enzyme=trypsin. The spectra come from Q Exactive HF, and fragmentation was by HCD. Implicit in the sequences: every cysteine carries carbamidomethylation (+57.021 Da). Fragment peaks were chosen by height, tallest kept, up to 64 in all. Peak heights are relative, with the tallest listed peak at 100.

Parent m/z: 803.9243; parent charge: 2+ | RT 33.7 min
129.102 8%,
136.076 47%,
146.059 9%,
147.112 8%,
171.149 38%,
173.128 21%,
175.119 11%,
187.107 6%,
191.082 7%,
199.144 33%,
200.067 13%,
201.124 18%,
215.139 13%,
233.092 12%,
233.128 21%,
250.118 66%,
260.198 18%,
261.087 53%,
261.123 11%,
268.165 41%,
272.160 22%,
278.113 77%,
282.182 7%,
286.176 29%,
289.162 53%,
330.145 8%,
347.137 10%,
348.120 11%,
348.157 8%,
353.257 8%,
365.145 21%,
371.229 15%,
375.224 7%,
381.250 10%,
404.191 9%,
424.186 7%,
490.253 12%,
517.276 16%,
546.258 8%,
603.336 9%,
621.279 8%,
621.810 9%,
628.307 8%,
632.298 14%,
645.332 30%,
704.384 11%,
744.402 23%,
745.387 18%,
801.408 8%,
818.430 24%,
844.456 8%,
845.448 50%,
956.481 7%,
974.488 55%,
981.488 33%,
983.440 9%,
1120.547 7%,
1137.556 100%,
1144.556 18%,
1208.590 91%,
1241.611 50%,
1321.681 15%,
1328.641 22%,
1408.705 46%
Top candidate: VVSIAYETVQLDNR - 99%
PTMs: none
Formula: C70H115N19O24
Theoretical neutral mass: 1605.8362 Da
Share of listed intensity explained: 56%
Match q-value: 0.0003
Precursor neutral mass: 1605.834 Da
Peak assignments: 136.076 -> immonium Y | 171.149 -> a2 | 173.128 -> internal-SI-CO | 175.119 -> y1 | 187.107 -> internal-VS | 199.144 -> b2 | 201.124 -> internal-SI | 268.165 -> b3-H2O | 272.160 -> internal-SIA | 286.176 -> b3 | 289.162 -> y2 | 371.229 -> internal-VSIA | 381.250 -> b4-H2O | 404.191 -> y3 | 517.276 -> y4 | 628.307 -> y5-NH3 | 645.332 -> y5 | 744.402 -> y6 | 745.387 -> y13-H2O^2 | 845.448 -> y7 | 956.481 -> y8-H2O | 974.488 -> y8 | 1137.556 -> y9 | 1208.590 -> y10 | 1321.681 -> y11 | 1408.705 -> y12